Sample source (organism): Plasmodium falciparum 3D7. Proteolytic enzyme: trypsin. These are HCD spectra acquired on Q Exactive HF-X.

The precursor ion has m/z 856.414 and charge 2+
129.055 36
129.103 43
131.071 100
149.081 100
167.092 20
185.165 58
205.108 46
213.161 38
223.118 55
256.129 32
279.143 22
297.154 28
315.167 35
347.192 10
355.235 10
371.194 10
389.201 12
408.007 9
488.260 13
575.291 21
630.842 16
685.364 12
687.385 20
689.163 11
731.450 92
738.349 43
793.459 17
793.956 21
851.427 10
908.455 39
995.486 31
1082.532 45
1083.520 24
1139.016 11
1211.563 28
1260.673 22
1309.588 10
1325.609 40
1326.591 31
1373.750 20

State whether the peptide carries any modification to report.
No, nothing to report.

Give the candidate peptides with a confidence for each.
VSSINESSGIYSGQAGR [confident]

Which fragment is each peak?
[(256.129, "b3-H2O"), (297.154, "int(SIN-H2O)"), (315.167, "int(SIN)"), (488.260, "y5"), (575.291, "y6"), (738.349, "y7"), (851.427, "y8"), (908.455, "y9"), (995.486, "y10"), (1082.532, "y11"), (1211.563, "y12"), (1325.609, "y13")]

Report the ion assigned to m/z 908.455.
The peak at m/z 908.455 comes from y9, that is, the last 9 residues (GIYSGQAGR), charge 1+.

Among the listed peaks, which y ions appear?
y5, y6, y7, y8, y9, y10, y11, y12 and y13.

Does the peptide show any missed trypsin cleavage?
Missed sites: 0.